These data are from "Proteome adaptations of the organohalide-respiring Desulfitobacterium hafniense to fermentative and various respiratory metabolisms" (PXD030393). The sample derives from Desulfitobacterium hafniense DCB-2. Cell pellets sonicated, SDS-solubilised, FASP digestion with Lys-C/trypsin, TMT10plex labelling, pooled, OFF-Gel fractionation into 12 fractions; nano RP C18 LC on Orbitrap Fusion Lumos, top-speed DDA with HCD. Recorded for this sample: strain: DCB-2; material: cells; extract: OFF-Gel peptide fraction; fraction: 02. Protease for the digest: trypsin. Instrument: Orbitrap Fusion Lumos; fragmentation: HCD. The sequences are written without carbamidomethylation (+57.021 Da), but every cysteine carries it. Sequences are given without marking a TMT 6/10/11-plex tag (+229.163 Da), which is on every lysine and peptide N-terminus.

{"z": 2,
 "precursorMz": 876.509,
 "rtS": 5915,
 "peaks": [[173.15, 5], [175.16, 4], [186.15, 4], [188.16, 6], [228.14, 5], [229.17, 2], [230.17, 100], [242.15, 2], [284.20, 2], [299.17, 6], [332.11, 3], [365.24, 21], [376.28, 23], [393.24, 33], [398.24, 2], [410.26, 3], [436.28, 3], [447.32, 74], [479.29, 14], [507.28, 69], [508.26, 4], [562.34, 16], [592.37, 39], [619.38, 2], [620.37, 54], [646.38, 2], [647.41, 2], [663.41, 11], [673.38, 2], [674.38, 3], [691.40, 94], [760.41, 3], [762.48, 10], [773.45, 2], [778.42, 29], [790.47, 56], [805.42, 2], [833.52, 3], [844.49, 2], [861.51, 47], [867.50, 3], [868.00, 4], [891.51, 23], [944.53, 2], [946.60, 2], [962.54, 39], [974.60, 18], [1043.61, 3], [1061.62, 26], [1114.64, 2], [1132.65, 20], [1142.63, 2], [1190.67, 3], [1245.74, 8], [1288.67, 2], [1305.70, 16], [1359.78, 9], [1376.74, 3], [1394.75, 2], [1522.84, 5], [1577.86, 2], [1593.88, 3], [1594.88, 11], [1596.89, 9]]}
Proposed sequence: YNLAVALSEDAK
Est. probability: 99%
Modifications: only the fixed ones | Chemical formula: C73[13C]8H132N16[15N]2O24 | Monoisotopic mass: 1750.9871 Da | Cleavages seen: 10 of 11 | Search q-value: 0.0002 | Protein match: Extracellular solute-binding protein family 5 (Dhaf_1271, B8G1B3) | Location: 381-392 | Species: Desulfitobacterium hafniense | Measured neutral mass: 1751.003 Da | Order taken from the database: S8-E9
Annotation: 230.17 cleaved tag, 691.40 b4, 447.32 y2, 507.28 b2, 790.47 b5, 620.37 b3, 861.51 b6, 962.54 y7, 592.37 a3, 393.24 b1, 778.42 y5, 376.28 y1, 891.51 y6, 365.24 a1, 1132.65 y9, 974.60 b7, 1305.70 b10, 562.34 y3, 479.29 a2, 663.41 a4, 762.48 a5, 1359.78 y11, 1245.74 y10, 299.17 internal NLA, 228.14 internal NL, 868.00 parent-NH3++, 1190.67 b9, 1376.74 b11, 833.52 a6, 1043.61 b8-H2O, 674.38 b4-NH3, 332.11 internal SED, 867.50 parent-H2O++, 760.41 y5-H2O, 946.60 a7, 944.53 y7-H2O, 1288.67 b10-NH3, 242.15 internal AVA, 398.24 internal NLAV, 673.38 y4-H2O, 773.45 b5-NH3, 284.20 internal LAV, 1114.64 y9-H2O, 844.49 b6-NH3